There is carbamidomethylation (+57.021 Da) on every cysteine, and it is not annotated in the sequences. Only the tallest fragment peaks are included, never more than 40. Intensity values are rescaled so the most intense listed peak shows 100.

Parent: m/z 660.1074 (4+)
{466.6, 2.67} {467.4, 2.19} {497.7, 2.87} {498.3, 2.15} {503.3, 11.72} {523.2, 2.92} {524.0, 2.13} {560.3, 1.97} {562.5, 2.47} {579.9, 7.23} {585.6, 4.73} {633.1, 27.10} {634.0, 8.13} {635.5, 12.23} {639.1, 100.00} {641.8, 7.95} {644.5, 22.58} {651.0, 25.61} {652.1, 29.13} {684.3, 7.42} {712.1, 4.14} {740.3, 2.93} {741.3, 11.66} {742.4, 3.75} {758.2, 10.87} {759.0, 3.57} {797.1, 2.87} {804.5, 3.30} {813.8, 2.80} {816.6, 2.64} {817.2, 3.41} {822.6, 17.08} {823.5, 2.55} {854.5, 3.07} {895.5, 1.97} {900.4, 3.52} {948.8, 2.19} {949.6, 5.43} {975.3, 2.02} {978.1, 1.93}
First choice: KVIEDVGPGVENIELIKDPTNTTR
How sure: secure, 99%
Modified residues: none
Formula: C114H193N31O40
Monoisotopic mass: 2636.4021 Da
Bonds covered: 7 of 23
Order not shown by the fragments: K1-V6, P8-G9, N12-L15, I16-K17, D18-R24
Ion assignments:
633.1 → y17^3
644.5 → y11^2 or b18-H2O^3
652.1 → y18^3
684.3 → b6
741.3 → b7
742.4 → b7+i
758.2 → y13^2
797.1 → b15^2
804.5 → y7
822.6 → y14^2
895.5 → b9

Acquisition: This one is from Arabidopsis thaliana. The proteins had been digested by trypsin. Data were collected on LTQ Orbitrap Velos. MS2 resolution: low (0.5 m/z tolerance).